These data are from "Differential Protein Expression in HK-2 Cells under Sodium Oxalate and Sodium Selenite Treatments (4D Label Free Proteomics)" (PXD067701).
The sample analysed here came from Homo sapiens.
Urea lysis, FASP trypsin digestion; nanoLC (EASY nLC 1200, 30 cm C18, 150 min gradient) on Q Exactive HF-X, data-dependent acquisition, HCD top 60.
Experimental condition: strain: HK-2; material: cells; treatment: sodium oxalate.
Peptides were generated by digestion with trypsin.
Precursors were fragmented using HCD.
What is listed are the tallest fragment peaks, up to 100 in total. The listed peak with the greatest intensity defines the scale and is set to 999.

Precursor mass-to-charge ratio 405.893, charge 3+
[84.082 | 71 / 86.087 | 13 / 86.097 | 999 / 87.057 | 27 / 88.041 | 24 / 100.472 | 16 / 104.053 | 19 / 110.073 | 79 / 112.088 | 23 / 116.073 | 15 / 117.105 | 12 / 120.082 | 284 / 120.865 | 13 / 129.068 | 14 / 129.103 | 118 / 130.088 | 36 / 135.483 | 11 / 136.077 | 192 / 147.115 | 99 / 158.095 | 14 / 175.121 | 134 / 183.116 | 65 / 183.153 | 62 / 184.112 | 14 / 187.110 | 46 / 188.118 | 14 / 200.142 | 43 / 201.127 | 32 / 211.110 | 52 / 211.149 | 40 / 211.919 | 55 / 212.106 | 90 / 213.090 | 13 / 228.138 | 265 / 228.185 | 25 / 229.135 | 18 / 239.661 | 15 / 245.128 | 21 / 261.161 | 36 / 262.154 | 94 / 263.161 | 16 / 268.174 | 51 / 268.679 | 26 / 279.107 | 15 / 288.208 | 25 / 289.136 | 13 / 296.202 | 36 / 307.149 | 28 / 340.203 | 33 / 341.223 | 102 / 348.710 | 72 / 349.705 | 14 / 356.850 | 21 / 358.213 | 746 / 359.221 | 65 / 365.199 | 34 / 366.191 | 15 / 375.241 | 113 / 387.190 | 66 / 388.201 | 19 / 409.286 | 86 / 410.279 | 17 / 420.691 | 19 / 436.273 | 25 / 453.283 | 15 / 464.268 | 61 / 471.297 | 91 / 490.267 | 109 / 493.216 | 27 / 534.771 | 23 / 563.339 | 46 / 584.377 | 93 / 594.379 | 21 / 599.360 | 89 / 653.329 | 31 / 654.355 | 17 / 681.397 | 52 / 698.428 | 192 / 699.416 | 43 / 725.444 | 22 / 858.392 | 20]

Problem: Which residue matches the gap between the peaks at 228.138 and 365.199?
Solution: The separation is 137.061, consistent with histidine (H) at residue mass 137.059.

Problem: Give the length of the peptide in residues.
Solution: It contains 11 residues.

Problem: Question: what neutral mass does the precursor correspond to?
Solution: Using (m/z − 1.00728) × 3, the mass is 1214.657 Da.

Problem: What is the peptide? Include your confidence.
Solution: GGIHVVYDLSR
Posterior probability: 99%

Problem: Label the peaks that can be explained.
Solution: 86.097 [imm. L/I], 358.213 [y3-NH3], 228.138 [b3], 136.077 [imm. Y], 175.121 [y1], 375.241 [y3], 490.267 [y4], 262.154 [y2], 110.073 [imm. H], 183.116 [LS-H2O internal], 464.268 [b5], 563.339 [b6], 200.142 [a3], 365.199 [b4], 201.127 [LS internal], 653.329 [y5], 87.057 [a2], 436.273 [a5], 88.041 [imm. D], 112.088 [imm. R-NH3], 245.128 [y2-NH3], 158.095 [y1-NH3]

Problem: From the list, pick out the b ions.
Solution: b3, b4, b5 and b6.